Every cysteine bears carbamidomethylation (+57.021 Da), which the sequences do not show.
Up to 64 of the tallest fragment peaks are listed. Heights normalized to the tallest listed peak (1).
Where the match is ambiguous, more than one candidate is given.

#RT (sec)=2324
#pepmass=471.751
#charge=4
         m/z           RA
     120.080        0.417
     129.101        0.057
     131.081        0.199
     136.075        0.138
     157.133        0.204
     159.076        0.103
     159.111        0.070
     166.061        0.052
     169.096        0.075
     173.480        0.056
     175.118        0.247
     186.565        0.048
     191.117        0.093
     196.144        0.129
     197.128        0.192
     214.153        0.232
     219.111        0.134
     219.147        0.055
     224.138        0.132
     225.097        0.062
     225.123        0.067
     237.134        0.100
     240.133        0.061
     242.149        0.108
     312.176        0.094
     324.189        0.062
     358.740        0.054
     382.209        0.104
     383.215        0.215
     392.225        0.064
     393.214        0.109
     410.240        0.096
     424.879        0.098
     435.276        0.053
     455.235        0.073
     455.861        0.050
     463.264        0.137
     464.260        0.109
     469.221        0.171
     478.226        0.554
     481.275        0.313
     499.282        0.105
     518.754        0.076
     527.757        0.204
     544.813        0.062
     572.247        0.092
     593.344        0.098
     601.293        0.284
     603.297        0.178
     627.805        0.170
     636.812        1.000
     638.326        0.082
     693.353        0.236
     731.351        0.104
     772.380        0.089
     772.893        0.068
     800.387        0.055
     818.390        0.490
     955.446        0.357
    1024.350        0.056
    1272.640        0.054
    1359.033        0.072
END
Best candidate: QLVSAIAFVHSQGYAHR - 99%
PTMs: none
Monoisotopic mass: 1882.9802 Da
Bond coverage: 13 of 16
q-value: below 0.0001
Species: Caenorhabditis elegans
Peaks accounted for:
120.080	immonium F
131.081	int(SA-CO)
136.075	immonium Y
159.076	int(SA)
175.118	y_1+
191.117	int(AF-CO)
214.153	a_2+
219.111	int(AF)
224.138	b_2-H2O+
225.097	int(HS)
225.123	b_2-NH3+
237.134	int(VH)
242.149	b_2+
312.176	y_2+
324.189	b_3-NH3+
383.215	y_3+
410.240	b_4-H2O+
424.879	y_11+++
455.235	int(AFVH)
469.221	y_8-H2O++
478.226	y_8++
481.275	b_5-H2O+
499.282	b_5+
518.754	y_9-H2O++
527.757	y_9++
601.293	y_10++
603.297	y_5+
627.805	y_11-H2O++
636.812	y_11++
693.353	y_12++
731.351	y_6+
772.380	y_14++
818.390	y_7+
955.446	y_8+

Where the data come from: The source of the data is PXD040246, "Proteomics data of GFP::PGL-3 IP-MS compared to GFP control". The biological source of the sample is Caenorhabditis elegans. Sample details: material: embryos; treatment: heat stress (26 °C); extract: GFP-Trap immunoprecipitation. Protease used: trypsin. Instrument: Orbitrap Exploris 480, HCD.